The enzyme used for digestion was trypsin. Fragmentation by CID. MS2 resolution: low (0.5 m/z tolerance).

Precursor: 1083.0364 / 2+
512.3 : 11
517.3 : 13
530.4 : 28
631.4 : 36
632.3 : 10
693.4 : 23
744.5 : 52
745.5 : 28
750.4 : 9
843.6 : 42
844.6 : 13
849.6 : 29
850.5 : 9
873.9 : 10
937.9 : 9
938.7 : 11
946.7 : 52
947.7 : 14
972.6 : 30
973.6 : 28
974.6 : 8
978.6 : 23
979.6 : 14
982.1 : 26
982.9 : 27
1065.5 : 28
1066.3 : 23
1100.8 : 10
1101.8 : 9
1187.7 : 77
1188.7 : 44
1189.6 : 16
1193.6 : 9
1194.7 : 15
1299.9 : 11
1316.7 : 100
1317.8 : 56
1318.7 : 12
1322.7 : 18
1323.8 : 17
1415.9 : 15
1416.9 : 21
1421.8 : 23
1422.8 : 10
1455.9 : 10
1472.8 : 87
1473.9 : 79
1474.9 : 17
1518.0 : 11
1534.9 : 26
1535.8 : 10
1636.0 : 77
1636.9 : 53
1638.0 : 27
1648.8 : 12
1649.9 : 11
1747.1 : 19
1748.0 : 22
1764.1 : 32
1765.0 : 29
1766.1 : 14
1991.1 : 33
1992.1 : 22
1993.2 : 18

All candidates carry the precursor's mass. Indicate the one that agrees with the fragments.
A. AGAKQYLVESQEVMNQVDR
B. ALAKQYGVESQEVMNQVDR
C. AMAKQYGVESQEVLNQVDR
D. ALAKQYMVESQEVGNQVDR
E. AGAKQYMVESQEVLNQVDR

C, peptide AMAKQYGVESQEVLNQVDR. Matched b and y ions stand at 6 for A, 8 for B, 27 for C, 8 for D and 20 for E.

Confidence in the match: firm
Ion assignments: b5-H2O 512.3; y4 517.3; b5 530.4; y5 631.4; y5 13C 632.3; b6 693.4; y6 744.5; y6 13C 745.5; b7 750.4; y7 843.6; y7 13C 844.6; b8 849.6; b8 13C 850.5; b17²⁺ 938.7; y16²⁺ 946.7; y8 972.6; b9 978.6; b9 13C 979.6; y17²⁺ 982.1; b10 1065.5; y9 1100.8; y10 1187.7; y10 13C 1188.7; b11 1193.6; y11 1316.7; y11 13C 1317.8; b12 1322.7; b12 13C 1323.8; y12 1415.9; b13 1421.8; b13 13C 1422.8; y13-NH3 1455.9; y13 1472.8; y13 13C 1473.9; b14 1534.9; b14 13C 1535.8; y14 1636.0; y14 13C 1636.9; b15 1648.8; b15 13C 1649.9; y15 1764.1; y15 13C 1765.0; b18 1991.1; b18 13C 1992.1